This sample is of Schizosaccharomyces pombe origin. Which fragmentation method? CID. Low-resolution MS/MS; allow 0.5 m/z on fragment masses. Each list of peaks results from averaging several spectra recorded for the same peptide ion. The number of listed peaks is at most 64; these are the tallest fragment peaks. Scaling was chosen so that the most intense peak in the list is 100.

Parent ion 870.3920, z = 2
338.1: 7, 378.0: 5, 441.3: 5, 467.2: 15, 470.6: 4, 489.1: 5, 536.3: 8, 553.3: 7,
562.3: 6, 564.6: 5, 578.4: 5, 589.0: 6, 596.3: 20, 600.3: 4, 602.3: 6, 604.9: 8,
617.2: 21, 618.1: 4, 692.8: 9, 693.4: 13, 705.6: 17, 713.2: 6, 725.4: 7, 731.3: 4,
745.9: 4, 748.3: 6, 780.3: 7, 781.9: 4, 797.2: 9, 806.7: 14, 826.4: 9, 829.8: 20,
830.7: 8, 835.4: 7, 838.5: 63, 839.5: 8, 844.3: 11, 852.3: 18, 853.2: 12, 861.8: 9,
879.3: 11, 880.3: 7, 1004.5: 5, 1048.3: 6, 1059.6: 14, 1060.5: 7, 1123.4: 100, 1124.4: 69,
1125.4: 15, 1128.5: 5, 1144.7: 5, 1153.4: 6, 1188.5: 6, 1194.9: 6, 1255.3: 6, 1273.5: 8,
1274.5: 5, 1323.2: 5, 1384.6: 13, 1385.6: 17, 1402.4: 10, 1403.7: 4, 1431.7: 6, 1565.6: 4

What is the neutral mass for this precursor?
Multiplying (m/z − 1.00728) by 2 gives a neutral mass of 1738.769 Da.

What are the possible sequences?
LLENM[Oxidation]PM[Oxidation]PWEEYR
Estimated probability: 99%

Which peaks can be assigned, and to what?
y3 = 467.2, y8²⁺ = 562.3, y4 = 596.3, b5-NH3 = 600.3, b5 = 617.2, b5 isotope = 618.1, y10²⁺ = 692.8, b7-NH3 = 844.3, y6 = 879.3, y6 isotope = 880.3, y8 = 1123.4, y8 isotope = 1124.4, b10 = 1273.5, b10 isotope = 1274.5, y10 = 1384.6, b11-NH3 = 1385.6, b11 = 1402.4, b12 = 1565.6

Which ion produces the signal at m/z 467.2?
The annotation at m/z 467.2 is y3, which stands for the last 3 residues (EYR), charge 1+.

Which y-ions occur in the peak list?
y3, y4, y6, y8 and y10.

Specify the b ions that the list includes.
b5, b10, b11 and b12.

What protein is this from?
Pre-mRNA-splicing factor spp42 (spp42, O14187), residues 123 to 135.